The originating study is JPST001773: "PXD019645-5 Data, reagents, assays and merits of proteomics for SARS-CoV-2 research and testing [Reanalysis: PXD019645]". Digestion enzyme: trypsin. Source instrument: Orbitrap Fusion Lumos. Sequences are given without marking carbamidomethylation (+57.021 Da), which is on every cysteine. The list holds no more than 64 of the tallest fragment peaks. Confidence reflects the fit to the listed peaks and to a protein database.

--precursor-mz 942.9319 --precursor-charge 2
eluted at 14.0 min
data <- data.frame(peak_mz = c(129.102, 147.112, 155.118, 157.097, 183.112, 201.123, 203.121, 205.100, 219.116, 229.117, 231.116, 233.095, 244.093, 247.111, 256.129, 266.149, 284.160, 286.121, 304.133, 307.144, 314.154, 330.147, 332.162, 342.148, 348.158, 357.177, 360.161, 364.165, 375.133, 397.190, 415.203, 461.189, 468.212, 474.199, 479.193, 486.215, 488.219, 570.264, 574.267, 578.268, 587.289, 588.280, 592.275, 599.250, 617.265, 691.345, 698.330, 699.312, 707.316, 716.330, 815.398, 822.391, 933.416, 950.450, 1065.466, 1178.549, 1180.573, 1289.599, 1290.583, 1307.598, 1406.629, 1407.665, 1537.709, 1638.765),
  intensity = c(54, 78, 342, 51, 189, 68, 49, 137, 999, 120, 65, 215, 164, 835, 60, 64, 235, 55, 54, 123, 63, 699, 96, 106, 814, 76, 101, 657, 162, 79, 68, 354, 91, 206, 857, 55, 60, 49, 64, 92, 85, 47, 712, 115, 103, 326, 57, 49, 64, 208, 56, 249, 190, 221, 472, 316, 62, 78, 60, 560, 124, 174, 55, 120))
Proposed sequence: M(+15.99)VTMVEIDQMVIDGCK (99%)
Monoisotopic mass: 1883.8501 Da | Precursor mass error: -0.5 ppm | Bond coverage: 13 of 15 | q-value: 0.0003
Labelled peaks: {"129.102": "y1-18", "147.112": "y1", "183.112": "b2-64", "201.123": "int VT", "203.121": "int MV-28", "205.100": "int TM-28", "219.116": "a2", "229.117": "int VE", "231.116": "int MV", "233.095": "int TM", "244.093": "int DQ", "247.111": "b2", "284.160": "b3-64", "307.144": "y2", "314.154": "int VTM-18", "330.147": "b3-18", "332.162": "int VTM", "342.148": "int MVE-18", "348.158": "b3", "357.177": "int IDQ", "360.161": "int MVE", "364.165": "y3", "375.133": "int DQM", "415.203": "b4-64", "461.189": "b4-18", "474.199": "int DQMV", "479.193": "b4", "488.219": "int IDQM", "574.267": "y5-18", "578.268": "b5", "592.275": "y5", "691.345": "y6", "707.316": "b6", "822.391": "y7", "933.416": "y8-17", "950.450": "y8", "1065.466": "y9", "1178.549": "y10", "1289.599": "y11-18", "1290.583": "y11-17", "1307.598": "y11", "1537.709": "y13", "1638.765": "y14"}